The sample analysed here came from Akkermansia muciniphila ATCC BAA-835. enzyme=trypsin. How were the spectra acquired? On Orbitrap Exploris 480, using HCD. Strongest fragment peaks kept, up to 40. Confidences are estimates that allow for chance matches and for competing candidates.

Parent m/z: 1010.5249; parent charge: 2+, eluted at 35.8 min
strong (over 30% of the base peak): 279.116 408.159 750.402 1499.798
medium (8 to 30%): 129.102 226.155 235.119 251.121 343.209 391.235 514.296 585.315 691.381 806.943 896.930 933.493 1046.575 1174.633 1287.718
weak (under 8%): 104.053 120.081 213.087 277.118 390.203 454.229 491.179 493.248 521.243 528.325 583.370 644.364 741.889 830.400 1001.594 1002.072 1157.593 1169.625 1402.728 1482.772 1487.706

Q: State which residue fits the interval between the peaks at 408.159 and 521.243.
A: The gap comes to 113.084. The residue that fits is leucine or isoleucine (L/I), residue mass 113.084.

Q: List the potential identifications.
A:
* MFEIPDIQLNQYGKPAR: 0.99

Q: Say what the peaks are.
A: 104.053 imm(M), 120.081 imm(F), 213.087 internal-PD, 226.155 internal-KP, 251.121 a2, 277.118 internal-FE, 279.116 b2, 343.209 y3, 390.203 internal-FEI, 408.159 b3, 454.229 internal-PDIQ, 493.248 a4, 521.243 b4, 528.325 y5, 644.364 y11²⁺, 741.889 y13-NH3²⁺, 750.402 y13²⁺, 806.943 y14²⁺, 933.493 y8, 1046.575 y9, 1174.633 y10, 1287.718 y11, 1482.772 y13-NH3, 1499.798 y13